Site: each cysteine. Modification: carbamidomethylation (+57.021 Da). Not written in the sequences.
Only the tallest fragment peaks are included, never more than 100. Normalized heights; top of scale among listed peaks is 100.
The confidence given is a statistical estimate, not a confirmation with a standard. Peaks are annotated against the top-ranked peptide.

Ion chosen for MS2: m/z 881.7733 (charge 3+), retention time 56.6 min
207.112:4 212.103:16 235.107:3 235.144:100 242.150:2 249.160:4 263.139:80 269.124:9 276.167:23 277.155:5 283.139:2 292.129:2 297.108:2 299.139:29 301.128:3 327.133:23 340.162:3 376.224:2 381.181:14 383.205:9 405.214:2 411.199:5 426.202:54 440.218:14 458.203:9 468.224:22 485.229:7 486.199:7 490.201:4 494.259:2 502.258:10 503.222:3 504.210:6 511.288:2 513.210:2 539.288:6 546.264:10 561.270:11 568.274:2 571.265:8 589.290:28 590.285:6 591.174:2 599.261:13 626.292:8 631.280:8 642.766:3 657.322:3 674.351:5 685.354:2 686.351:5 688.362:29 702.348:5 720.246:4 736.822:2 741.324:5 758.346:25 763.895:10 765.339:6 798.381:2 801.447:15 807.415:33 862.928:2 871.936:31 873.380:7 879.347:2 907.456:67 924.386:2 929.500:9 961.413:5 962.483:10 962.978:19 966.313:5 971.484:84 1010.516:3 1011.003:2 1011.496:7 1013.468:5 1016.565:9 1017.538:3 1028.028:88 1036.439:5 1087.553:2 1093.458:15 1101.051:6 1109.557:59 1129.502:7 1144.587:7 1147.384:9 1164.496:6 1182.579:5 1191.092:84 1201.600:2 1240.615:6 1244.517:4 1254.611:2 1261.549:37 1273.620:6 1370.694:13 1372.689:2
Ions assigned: y2 at 276.167, y3 at 405.214, y4 at 502.258, y5 at 589.290, y6 at 688.362, y7 at 801.447, y9 at 929.500, y12 at 1144.587, y15^2+ at 763.895, y16^2+ at 807.415, y17^2+ at 871.936, y18^2+ at 907.456, y19^2+ at 971.484, y21^2+ at 1109.557, y22^2+ at 1191.092, y23^2+ at 1240.615, b2 at 263.139, b3 at 426.202, b5 at 702.348, b10 at 1273.620, y4-NH3 at 485.229, y17-H2O^2+ at 862.928, y19-H2O^2+ at 962.483, y19-NH3^2+ at 962.978, y21-NH3^2+ at 1101.051, y22-NH3^2+ at 1182.579, b8-NH3 at 1013.468, a2 at 235.144, a5 at 674.351, internal-LQ at 242.150, internal-YL-CO at 249.160, internal-YL at 277.155, internal-YY-CO at 299.139, internal-YY at 327.133, internal-RPE at 383.205, internal-YYL at 440.218, internal-VYYL at 539.288, internal-YYLQ at 568.274
Suggested sequence: YVYYLQAESRPEGASGAIVSPETR
Match confidence: high, 99%
Molecular formula: C117H179N31O39; Error: +0.2 ppm; Intensity explained: 65%; Cleavages seen: 17 of 23; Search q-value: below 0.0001; Protein match: Tetratricopeptide repeat protein (MXAN_1327, Q1DCN9)

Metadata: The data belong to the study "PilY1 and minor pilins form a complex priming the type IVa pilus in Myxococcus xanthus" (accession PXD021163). The sample was obtained from Myxococcus xanthus DK 1622. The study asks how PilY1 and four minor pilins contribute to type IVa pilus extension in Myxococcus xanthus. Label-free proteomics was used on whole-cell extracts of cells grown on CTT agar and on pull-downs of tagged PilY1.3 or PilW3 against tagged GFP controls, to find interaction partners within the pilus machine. Experimental condition: strain: DK1622 derivative. The proteins underwent trypsin digestion. Acquisition was done on Q Exactive.